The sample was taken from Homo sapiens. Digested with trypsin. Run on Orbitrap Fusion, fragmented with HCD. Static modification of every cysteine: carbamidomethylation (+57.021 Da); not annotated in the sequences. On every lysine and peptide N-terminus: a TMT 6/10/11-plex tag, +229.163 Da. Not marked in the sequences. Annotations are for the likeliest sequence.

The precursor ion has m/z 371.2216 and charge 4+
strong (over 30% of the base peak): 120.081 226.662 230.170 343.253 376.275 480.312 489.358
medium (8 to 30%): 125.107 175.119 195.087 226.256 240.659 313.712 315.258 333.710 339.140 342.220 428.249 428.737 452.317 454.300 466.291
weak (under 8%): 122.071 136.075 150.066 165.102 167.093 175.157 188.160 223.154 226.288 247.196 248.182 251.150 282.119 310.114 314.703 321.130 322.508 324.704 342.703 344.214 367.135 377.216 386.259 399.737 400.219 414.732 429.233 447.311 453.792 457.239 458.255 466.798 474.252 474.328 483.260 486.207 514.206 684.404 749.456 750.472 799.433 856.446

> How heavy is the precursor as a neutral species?
First m/z − 1.00728, then × 4: 1480.857 Da.

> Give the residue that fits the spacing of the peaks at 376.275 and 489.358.
The separation is 113.083, consistent with leucine or isoleucine (L/I) at residue mass 113.084.

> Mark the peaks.
376.275 y1, 489.358 y2, 313.712 y3^2+, 342.220 y4^2+, 399.737 y5^2+, 428.249 y6^2+, 343.253 b1, 480.312 b2, 240.659 b2^2+, 684.404 b4, 342.703 b4^2+, 799.433 b5, 400.219 b5^2+, 856.446 b6, 428.737 b6^2+, 333.710 y4-17^2+, 315.258 a1, 452.317 a2, 167.093 internal-GH-28, 195.087 internal-GH, 223.154 internal-HL-28, 251.150 internal-HL, 310.114 internal-N[Deamidated]GH, 367.135 internal-GN[Deamidated]GH, 120.081 F immonium, 230.170 whole tag

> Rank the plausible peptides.
1. LHFGN[Deamidated]GHLK (secure, 99%)

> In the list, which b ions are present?
b1, b2, b4, b5 and b6.

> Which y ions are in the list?
y1, y2, y3, y4, y5 and y6.

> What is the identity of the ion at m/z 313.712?
Assignment for m/z 313.712: y3^2+, i.e. the last 3 residues (HLK), charge 2+.

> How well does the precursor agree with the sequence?
Theory gives m/z 371.2212; the error is then +1.1 ppm.